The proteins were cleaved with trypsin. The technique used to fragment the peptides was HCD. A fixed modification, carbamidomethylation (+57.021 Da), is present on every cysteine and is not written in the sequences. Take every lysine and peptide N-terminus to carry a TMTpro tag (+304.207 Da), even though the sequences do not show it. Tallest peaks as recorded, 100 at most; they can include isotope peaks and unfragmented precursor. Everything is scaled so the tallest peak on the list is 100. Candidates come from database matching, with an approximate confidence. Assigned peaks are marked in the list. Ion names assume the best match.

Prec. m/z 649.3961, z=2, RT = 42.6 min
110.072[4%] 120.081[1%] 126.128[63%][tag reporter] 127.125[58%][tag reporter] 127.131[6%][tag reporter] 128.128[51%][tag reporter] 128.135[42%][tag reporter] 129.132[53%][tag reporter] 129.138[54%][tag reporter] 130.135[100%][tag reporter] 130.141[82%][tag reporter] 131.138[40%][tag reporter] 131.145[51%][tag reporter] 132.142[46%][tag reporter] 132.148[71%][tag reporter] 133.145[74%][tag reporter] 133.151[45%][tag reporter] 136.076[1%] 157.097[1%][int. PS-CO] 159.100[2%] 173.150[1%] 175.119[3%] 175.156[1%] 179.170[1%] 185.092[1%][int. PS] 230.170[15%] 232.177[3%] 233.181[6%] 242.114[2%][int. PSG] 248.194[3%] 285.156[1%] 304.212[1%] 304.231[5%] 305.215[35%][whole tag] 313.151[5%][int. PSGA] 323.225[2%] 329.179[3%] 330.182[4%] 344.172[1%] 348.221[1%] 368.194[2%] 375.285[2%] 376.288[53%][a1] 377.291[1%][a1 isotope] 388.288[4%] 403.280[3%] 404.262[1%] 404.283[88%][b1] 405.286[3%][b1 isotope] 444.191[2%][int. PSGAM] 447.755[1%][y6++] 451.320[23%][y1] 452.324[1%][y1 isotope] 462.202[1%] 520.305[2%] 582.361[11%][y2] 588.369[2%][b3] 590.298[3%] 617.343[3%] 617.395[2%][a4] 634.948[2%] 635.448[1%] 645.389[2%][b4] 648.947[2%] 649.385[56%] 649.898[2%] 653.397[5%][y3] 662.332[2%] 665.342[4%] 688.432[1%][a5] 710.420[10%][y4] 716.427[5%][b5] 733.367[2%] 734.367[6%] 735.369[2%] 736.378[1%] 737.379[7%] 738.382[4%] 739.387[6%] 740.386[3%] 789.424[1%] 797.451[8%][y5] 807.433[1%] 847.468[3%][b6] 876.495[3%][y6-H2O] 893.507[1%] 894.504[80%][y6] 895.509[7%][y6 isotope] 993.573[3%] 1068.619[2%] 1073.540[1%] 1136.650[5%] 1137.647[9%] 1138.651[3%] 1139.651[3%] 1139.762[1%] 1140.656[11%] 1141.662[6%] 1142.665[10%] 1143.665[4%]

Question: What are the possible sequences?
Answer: VPSGAMK
Reliability: 99%